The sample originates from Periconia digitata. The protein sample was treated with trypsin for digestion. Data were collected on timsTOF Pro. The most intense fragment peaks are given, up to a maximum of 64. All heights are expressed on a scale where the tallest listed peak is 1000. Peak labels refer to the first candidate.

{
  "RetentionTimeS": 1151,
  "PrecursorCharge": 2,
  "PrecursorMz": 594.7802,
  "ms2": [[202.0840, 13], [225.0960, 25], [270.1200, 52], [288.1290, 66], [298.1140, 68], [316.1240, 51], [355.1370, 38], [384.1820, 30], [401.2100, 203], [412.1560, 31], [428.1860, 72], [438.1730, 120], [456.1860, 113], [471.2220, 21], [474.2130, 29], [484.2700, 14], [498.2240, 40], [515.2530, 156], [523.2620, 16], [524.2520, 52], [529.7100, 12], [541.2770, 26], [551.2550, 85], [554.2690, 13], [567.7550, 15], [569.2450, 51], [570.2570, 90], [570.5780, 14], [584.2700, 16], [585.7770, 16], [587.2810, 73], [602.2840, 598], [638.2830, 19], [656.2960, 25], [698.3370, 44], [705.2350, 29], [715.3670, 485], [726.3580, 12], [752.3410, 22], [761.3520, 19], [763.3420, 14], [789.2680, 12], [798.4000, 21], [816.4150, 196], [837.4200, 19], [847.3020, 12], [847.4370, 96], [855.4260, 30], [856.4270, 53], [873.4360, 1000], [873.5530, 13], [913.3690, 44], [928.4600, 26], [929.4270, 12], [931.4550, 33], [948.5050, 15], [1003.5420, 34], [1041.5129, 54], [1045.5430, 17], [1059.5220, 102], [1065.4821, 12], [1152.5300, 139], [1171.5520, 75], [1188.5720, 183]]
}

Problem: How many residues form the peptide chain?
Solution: Its length is 10 residues.

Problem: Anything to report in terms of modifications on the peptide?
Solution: No modifications to list.

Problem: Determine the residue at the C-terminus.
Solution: Arginine, symbol R.

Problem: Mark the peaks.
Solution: y(8) at 873.4360, y(5) at 602.2840, y(6) at 715.3670, y(3) at 401.2100, y(7) at 816.4150, y(4) at 515.2530, b(4)-18 at 456.1860, y(9) at 1059.5220, b(5) at 587.2810, b(2)-18 at 298.1140, a(2) at 288.1290, b(2) at 316.1240, y(6)-17 at 698.3370, y(4)-17 at 498.2240, b(3)-18 at 355.1370, y(3)-17 at 384.1820, y(8)-18 at 855.4260, b(6)-18 at 656.2960, y(7)-18 at 798.4000, y(5)-18 at 584.2700, p-18^2 at 585.7770

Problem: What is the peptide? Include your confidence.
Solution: EWGTLSNPER - 99%

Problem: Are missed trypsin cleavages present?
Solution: There are none.

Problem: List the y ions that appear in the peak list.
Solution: y3, y4, y5, y6, y7, y8 and y9.

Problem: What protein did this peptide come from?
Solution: Tyrosinase copper-binding domain-containing protein (PDIGIT_LOCUS9037, A0A9W4UHT5), residues 76 to 85.